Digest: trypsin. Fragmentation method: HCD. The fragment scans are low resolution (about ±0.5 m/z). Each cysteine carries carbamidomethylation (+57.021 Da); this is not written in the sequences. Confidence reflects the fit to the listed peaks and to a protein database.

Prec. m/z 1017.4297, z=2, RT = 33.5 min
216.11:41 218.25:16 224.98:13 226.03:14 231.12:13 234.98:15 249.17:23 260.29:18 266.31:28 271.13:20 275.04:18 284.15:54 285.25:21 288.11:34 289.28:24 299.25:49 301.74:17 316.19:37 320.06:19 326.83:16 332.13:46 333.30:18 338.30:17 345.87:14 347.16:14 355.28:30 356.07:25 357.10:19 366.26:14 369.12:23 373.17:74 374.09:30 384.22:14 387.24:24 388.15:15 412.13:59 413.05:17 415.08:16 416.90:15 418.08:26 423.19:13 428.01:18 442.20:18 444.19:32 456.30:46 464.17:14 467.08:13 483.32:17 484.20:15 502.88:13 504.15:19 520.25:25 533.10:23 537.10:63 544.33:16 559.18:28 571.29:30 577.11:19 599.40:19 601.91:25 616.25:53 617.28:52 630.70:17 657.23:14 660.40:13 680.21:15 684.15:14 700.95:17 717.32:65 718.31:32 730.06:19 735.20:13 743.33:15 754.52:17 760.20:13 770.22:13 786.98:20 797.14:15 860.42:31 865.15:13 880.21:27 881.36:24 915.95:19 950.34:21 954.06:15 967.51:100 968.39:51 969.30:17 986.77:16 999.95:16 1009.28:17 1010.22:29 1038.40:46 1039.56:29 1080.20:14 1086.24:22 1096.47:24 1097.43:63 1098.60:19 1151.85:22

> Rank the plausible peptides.
WEGACGNYSEYTGFGAHK, probability 0.99

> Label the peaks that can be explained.
m/z 284.15: y2
m/z 288.11: a2
m/z 316.19: b2
m/z 355.28: y3
m/z 373.17: b3
m/z 412.13: y4
m/z 413.05: y4 iso1
m/z 444.19: b4
m/z 559.18: y5
m/z 616.25: y6
m/z 717.32: y7
m/z 718.31: y7 iso1
m/z 1096.47: y10

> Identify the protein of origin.
Plipastatin synthase subunit E (ppsE, O31827), residues 1230 to 1247.